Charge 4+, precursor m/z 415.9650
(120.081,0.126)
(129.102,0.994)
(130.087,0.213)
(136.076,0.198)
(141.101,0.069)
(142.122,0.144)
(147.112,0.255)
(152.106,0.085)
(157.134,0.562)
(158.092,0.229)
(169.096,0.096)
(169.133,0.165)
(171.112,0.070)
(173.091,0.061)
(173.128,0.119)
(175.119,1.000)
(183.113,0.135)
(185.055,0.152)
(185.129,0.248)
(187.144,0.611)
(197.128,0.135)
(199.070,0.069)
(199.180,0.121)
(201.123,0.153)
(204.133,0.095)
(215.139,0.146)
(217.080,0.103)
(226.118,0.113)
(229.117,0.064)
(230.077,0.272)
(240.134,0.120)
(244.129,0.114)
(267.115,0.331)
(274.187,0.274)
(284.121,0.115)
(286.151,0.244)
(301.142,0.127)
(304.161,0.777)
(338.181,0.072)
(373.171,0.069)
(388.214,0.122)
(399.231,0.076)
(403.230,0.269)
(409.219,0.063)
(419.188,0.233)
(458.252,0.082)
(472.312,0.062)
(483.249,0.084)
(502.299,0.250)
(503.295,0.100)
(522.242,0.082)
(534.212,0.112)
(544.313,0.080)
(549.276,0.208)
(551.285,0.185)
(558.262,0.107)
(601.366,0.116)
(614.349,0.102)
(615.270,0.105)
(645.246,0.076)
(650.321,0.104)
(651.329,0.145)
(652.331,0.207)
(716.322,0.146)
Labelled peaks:
175.12: y1
304.16: y2
419.19: y3
534.21: y4
185.13: b2
158.09: y1-NH3
286.15: y2-H2O
645.25: y5-H2O
157.13: a2
373.17: DKE internal
What it could be:
1. ALLKDKEISEDDER, probability 90%
Modifications: none | Chemical formula: C69H117N19O28 | Error: -0.4 ppm | Bonds covered: 5 of 13 | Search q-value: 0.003 | Protein match: Ribosome-recycling factor (frr, B4F2D0) | Protein positions: 141-154 | Residues whose order the peaks leave open: A1-L2, L3-E10

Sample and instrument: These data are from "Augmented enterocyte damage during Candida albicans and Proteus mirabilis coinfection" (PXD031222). Species in the dataset: Candida albicans and Proteus mirabilis HI4320. Recorded for this sample: strain: HI4320; medium: KBM cell culture medium; treatment: none (unconditioned medium); time: 5 h. The proteins underwent trypsin digestion. Acquisition was done on Q Exactive HF.